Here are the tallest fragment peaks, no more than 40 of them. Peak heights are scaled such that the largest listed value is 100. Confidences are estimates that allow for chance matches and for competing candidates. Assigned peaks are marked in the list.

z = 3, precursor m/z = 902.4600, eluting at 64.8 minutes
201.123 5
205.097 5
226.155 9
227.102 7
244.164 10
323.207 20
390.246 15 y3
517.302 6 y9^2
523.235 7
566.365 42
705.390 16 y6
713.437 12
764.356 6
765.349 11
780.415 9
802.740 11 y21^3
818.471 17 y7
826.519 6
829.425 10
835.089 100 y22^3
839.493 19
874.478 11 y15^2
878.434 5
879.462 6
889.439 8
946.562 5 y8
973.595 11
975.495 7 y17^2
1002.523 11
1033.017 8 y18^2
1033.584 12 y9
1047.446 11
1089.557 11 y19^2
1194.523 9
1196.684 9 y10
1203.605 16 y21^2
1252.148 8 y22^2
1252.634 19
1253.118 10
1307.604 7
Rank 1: TTPPMLDSDGSFFLYSKLTVDKSR
ID confidence: 90%
Competing matches: none
Mods: none
Calculated mass: 2704.3418 Da
Observed mass: 2704.358 Da

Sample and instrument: In terms of species, the sample is from Homo sapiens. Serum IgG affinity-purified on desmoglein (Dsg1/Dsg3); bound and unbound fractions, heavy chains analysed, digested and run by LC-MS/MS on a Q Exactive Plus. Sample conditions: material: serum antibodies; extract: desmoglein affinity column unbound fraction; method: LC-MS/MS, Q Exactive Plus. Proteins were proteolysed with trypsin. Peptides were fragmented with HCD.